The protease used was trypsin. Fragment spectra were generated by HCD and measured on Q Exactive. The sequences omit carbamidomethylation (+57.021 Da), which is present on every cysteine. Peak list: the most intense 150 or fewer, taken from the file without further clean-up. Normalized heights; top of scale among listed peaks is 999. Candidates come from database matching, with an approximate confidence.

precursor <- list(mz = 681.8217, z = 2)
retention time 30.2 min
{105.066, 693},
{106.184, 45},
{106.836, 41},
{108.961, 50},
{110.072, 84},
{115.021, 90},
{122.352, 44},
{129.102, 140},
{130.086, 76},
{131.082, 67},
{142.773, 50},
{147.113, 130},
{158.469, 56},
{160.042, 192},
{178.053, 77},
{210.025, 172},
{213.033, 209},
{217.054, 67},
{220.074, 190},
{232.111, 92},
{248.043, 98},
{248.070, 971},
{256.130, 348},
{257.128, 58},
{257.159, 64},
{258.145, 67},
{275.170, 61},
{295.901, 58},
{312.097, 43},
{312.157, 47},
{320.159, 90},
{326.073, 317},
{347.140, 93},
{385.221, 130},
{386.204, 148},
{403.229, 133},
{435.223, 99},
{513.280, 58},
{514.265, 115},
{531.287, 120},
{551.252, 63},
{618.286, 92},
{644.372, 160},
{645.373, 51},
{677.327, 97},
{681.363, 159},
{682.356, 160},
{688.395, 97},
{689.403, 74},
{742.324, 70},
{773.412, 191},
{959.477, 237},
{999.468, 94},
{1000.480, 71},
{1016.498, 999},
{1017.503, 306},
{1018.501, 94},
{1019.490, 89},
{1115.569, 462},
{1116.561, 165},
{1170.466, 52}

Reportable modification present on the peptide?
Modifications to report: none.

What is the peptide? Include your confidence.
SCVGGEELQQQK (99%)

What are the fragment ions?
1016.50  y9
248.07  b2
1115.57  y10
1017.50  y9 13C
959.48  y8
773.41  y6
220.07  a2
644.37  y5
386.20  y3-NH3
129.10  y1-H2O
403.23  y3
147.11  y1
385.22  y3-H2O
531.29  y4
514.27  y4-NH3
999.47  y9-NH3
1018.50  y9 13C2
347.14  b3
130.09  y1-NH3
1000.48  y9-NH3 13C
258.15  y2-NH3
257.16  y2-H2O
275.17  y2
513.28  y4-H2O
645.37  y5 13C

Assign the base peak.
The peak at m/z 1016.498 comes from y9, that is, the last 9 residues (GGEELQQQK), charge 1+.